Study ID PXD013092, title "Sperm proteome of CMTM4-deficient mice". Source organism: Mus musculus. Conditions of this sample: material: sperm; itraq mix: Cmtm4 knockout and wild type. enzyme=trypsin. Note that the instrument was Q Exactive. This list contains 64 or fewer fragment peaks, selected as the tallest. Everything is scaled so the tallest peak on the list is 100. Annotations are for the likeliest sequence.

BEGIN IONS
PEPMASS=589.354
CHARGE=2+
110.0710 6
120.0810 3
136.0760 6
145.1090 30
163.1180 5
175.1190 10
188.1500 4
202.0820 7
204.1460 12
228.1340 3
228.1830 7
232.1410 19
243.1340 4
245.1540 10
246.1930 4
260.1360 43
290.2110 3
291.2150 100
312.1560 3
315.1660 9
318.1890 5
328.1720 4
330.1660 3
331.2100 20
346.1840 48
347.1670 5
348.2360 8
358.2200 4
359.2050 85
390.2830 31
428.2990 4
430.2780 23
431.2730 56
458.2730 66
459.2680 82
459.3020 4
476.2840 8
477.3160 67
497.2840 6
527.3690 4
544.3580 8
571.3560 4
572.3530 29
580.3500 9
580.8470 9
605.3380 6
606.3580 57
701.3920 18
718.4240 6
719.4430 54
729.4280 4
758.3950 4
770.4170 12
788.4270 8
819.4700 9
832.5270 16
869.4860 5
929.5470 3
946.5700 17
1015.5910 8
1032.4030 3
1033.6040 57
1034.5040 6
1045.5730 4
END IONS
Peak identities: y1 +K[iTRAQ4plex] (291.22); y2 +V (390.28); y3 +S (477.32); y4 +E (606.36); y5 +L (719.44); y6 +L (832.53); y7 +N (946.57); b1 +[iTRAQ4plex]-S (232.14); b2 +N (346.18); b3 +L (459.27); b4 +L (572.35); b5 +E (701.39); b6 +S (788.43); y3-H2O (459.30); y7-NH3 (929.55); b2-H2O (328.17); b6-H2O (770.42); b7-H2O (869.49); a1 (204.15); a2 (318.19); a3 (431.27); a4 (544.36); parent-H2O++ (580.35); parent-NH3++ (580.85); NL internal (228.13); LE internal (243.13); LES-H2O internal (312.16); LES internal (330.17); whole tag (145.11)
Ranking: {"[iTRAQ4plex]-SNLLESVK[iTRAQ4plex]": "high"}
Modified residues: an iTRAQ 4-plex tag on the N-terminus and an iTRAQ 4-plex tag on K8
Calculated mass: 1176.6958 Da
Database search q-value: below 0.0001
Species: Mus musculus
Measured neutral mass: 1176.693 Da
Order taken from the database: none